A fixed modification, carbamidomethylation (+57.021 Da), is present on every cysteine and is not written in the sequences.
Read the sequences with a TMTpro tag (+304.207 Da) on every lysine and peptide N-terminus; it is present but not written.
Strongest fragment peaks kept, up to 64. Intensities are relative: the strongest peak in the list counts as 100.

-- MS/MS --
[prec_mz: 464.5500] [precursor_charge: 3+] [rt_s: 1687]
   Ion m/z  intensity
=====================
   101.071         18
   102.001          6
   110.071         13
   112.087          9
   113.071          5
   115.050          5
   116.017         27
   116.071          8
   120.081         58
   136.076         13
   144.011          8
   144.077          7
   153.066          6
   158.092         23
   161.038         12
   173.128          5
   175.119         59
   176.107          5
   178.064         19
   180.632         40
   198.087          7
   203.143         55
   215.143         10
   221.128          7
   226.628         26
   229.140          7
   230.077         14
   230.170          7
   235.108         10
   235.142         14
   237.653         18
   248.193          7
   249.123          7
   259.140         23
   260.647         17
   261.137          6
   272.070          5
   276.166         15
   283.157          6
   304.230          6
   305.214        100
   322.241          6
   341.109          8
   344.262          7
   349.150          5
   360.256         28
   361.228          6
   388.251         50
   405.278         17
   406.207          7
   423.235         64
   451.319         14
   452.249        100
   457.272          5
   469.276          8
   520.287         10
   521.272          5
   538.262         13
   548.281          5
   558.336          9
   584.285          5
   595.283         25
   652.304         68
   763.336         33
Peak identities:
* 175.12 = y1
* 276.17 = y2
* 423.24 = y3
* 538.26 = y4
* 595.28 = y5
* 652.30 = y6
* 452.25 = b1
* 158.09 = y1-17
* 259.14 = y2-17
* 406.21 = y3-17
* 763.34 = y7-17
* 548.28 = b2-64
* 584.29 = a2
* 115.05 = internal GG
* 221.13 = internal FT-28
* 230.08 = internal GGD
* 249.12 = internal FT
* 101.07 = imm. Q
* 112.09 = imm. R-17
* 120.08 = imm. F
* 305.21 = intact tag
Top candidate: M(+15.99)CQGGDFTR 99%
Modified residues: oxidation on M1
Formula: C50[13C]7H91N15[15N]2O19S2
Monoisotopic mass: 1390.6294 Da
Precursor mass error: -0.9 ppm
Intensity explained: 54%
Backbone bonds with an ion: 7 of 8
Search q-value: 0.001
Order not shown by the fragments: C2-Q3

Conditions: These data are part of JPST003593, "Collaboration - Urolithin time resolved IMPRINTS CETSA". The sample derives from Homo sapiens. Conditions of this sample: strain: HEK293; material: cells; fraction: 2. For digestion, trypsin was used. Mass spectrometer: Q Exactive. Fragmentation method: HCD.